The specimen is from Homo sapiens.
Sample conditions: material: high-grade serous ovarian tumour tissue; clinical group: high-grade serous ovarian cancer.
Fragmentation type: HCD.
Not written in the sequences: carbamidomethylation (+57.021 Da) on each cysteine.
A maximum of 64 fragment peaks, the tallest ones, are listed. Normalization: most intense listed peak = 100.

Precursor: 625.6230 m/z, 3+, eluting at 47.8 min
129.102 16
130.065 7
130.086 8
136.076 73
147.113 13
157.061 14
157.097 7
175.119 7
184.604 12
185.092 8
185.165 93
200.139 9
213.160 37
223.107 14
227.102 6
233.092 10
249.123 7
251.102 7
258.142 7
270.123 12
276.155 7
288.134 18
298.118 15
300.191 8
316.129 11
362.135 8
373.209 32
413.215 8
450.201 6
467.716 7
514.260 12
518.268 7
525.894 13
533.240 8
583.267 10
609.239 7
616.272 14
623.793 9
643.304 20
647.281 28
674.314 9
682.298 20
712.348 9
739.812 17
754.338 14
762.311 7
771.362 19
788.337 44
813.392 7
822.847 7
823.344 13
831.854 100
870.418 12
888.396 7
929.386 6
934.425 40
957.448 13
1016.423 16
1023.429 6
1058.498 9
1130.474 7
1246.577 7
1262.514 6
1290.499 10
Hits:
1) VISPDTTERNN[Deamidated]NCPEK - 0.85
2) VISPDTTERN[Deamidated]NNCPEK - 0.10
Modifications: deamidation on N11
Elemental formula: C75H123N23O31S
Explained intensity: 50%
Bonds covered: 11 of 15
Protein: Collagen alpha-2(VI) chain (COL6A2, P12110)
Precursor neutral mass: 1873.847 Da
Stretches of unproven order: T6-N10
Fragment assignments (top candidate):
147.113,y1
276.155,y2
373.209,y3
533.240,y4
647.281,y5
762.311,y6
682.298,y11 2+
739.812,y12 2+
788.337,y13 2+
525.894,y13 3+
831.854,y14 2+
888.396,y15 2+
213.160,b2
300.191,b3
129.102,y1-H2O
130.086,y1-NH3
258.142,y2-H2O
822.847,y14-H2O 2+
823.344,y14-NH3 2+
185.165,a2
157.097,internal SP-CO
185.092,internal SP
227.102,internal PE